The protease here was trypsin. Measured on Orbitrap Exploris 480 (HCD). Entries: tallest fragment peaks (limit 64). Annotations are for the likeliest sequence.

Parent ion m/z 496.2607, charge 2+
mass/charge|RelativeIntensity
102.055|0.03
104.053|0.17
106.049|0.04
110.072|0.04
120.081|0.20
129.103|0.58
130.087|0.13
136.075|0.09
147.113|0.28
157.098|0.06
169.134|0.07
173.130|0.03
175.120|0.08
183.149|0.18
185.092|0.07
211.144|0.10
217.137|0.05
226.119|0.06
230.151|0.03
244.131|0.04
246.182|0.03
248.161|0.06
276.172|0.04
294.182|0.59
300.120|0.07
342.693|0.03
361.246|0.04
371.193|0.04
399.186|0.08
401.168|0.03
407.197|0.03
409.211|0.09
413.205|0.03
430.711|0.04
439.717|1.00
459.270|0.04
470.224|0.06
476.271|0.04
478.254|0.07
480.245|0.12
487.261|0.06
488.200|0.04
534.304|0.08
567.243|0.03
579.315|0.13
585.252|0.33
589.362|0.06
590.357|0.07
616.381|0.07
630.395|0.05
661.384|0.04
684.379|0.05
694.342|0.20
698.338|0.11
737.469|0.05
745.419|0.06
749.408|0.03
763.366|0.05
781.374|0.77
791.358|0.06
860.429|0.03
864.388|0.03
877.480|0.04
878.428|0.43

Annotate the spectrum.
F immonium (120.081), y1-H2O (129.103), y1-NH3 (130.087), y1 (147.113), int(PS-CO) (157.098), a2 (183.149), int(PS) (185.092), b2 (211.144), y2-H2O (276.172), y2 (294.182), int(PSD) (300.120), int(PSDV) (399.186), int(DVAD) (401.168), y3 (409.211), b4 (413.205), y8-H2O^2+ (430.711), y8^2+ (439.717), int(PSDVA) (470.224), y4 (480.245), y5 (579.315), int(PSDVAD) (585.252), y6 (694.342), b7 (698.338), y7-H2O (763.366), y7 (781.374), y8 (878.428)

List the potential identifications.
LPSDVADFK (confidence 99%)

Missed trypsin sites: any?
The peptide contains none.

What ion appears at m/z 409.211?
The signal at m/z 409.211 corresponds to y3, namely the last 3 residues (DFK), charge 1+.

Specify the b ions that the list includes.
b2, b4 and b7.

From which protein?
Diaminopimelate epimerase (dapF, Q6LYS1, Methanococcus maripaludis), residues 49 to 57.